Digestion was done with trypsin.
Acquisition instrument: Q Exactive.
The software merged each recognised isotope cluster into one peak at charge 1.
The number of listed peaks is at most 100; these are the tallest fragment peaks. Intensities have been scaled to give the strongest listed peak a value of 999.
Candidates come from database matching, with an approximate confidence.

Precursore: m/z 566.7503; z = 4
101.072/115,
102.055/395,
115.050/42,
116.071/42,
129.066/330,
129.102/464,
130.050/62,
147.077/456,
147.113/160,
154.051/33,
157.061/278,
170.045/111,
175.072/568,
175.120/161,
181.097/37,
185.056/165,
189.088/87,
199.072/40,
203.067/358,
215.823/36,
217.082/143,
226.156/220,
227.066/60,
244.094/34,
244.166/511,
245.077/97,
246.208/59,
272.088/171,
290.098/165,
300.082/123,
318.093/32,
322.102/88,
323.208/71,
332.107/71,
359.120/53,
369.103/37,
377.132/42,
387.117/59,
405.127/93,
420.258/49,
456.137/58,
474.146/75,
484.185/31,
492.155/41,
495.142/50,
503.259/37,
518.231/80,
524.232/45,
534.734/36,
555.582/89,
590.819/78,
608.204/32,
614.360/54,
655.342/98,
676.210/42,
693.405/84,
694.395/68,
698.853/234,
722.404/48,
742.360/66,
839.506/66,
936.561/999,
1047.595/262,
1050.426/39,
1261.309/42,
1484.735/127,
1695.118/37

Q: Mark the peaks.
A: 936.561 is y_8+, 175.072 is b_2+, 244.166 is y_2+, 129.102 is y_1-H2O+, 147.077 is a_2+, 102.055 is E immonium, 203.067 is int. SD, 157.061 is b_2-H2O+, 1047.595 is y_9-H2O+, 698.853 is y_12++, 226.156 is y_2-H2O+, 272.088 is b_3-H2O+, 185.056 is int. SD-H2O, 290.098 is b_3+, 147.113 is y_1+, 217.082 is int. SE, 300.082 is int. DSD-H2O, 101.072 is Q immonium, 655.342 is y_11++, 245.077 is int. ED, 405.127 is int. SDSD, 189.088 is int. SE-CO, 693.405 is int. PPKNQK, 590.819 is y_10++, 474.146 is b_5-H2O+, 323.208 is int. PPK, 332.107 is int. SED, 742.360 is y_13++, 839.506 is y_7+, 227.066 is int. ED-H2O, 614.360 is y_5+, 359.120 is b_4-H2O+, 420.258 is y_7++, 377.132 is b_4+, 676.210 is b_7-H2O+, 492.155 is b_5+, 199.072 is int. SE-H2O, 1050.426 is b_20-H2O++, 318.093 is int. DSD

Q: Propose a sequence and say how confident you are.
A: SSDSDSDSSSEDEPPKNQKPK, probability 0.99

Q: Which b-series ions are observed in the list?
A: b2, b3, b4 and b5.

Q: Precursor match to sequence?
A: By calculation the m/z is 566.7504, which means an error of -0.1 ppm.

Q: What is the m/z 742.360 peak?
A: m/z 742.360 is identified as y_13++, representing the last 13 residues (SSEDEPPKNQKPK), charge 2+.

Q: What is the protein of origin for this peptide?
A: Nucleolar and coiled-body phosphoprotein 1 (NOLC1, Q14978), residues 166 to 186.